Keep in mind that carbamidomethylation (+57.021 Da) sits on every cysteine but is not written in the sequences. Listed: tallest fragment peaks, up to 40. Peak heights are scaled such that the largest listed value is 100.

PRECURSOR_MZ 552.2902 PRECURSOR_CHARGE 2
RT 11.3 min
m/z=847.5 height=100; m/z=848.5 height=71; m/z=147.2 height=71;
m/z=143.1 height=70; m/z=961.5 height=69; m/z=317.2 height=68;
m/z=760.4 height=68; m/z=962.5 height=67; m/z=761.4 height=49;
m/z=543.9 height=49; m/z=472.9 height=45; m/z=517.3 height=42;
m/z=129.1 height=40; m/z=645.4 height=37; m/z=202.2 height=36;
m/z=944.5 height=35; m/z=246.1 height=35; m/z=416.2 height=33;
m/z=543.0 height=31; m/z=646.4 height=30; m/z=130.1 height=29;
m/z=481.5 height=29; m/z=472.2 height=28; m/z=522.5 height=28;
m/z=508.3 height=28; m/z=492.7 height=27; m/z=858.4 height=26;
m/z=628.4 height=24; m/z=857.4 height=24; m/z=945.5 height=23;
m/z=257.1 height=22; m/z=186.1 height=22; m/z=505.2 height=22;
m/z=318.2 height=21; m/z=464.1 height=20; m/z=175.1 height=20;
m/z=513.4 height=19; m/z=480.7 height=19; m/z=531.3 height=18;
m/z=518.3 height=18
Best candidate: AANSDQTVAVK, 0.99
Intensity explained: 54%
Bond coverage: 9 of 10
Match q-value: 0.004
Protein's organism: Sus scrofa
Neutral mass: 1102.566 Da
Termini: one end was not made by the enzyme
Order not shown by the fragments: none
Fragment assignments: 147.2 y1 | 246.1 y2 | 317.2 y3 | 416.2 y4 | 517.3 y5 | 645.4 y6 | 760.4 y7 | 847.5 y8 | 961.5 y9 | 481.5 y9++ | 143.1 b2 | 257.1 b3 | 858.4 b9 | 129.1 y1-H2O | 628.4 y6-NH3 | 472.2 y9-H2O++ | 543.0 prec-H2O++ | 518.3 y5 M+1

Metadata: The sample analysed here came from Sus scrofa domesticus. Conditions of this sample: strain: Duroc; material: seminal plasma extracellular vesicles; method: nano-LC C18, Orbitrap Fusion Lumos, positive mode, data-dependent acquisition. Protease for the digest: trypsin. Tandem mass spectra were obtained by HCD. Fragments were measured at unit resolution, so match them within 0.5 m/z.